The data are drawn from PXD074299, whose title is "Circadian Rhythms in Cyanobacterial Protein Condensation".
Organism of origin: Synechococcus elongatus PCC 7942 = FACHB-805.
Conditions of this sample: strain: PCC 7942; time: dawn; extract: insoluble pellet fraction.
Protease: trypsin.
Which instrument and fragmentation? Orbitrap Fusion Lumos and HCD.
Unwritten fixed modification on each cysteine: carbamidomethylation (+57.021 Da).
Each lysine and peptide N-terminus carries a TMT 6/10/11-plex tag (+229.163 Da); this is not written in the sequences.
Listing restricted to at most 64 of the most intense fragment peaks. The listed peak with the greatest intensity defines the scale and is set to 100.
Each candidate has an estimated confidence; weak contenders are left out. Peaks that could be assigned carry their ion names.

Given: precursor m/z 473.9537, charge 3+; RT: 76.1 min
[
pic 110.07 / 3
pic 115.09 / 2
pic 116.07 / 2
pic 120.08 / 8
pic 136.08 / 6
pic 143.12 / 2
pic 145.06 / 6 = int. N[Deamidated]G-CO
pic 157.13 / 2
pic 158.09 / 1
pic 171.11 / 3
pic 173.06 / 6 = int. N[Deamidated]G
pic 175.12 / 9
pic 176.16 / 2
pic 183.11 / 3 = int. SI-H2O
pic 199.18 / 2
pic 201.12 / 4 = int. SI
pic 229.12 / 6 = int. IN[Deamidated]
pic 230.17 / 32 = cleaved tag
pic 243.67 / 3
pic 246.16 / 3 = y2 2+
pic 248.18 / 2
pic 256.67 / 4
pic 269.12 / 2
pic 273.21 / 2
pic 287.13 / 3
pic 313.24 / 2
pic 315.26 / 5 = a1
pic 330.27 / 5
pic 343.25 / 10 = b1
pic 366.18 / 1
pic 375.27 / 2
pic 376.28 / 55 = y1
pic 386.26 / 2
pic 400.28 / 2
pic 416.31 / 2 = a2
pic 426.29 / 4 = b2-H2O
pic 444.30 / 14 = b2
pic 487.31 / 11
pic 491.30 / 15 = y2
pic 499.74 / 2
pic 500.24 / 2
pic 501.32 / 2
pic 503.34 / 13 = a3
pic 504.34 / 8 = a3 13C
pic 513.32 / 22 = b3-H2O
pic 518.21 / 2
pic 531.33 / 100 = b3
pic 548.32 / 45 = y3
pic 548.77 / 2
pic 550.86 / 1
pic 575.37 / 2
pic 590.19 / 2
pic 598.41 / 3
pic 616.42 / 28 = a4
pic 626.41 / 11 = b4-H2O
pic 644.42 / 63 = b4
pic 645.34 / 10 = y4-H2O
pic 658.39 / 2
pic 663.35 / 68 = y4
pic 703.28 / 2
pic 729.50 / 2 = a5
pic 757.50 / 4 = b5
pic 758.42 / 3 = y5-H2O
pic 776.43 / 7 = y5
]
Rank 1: LTSIIN[Deamidated]GDK, probability 99%
Modifications: deamidation on N6 | Mass error: +0.4 ppm | Matched intensity: 84% | Neutral mass: 1418.839 Da | Order taken from the database: none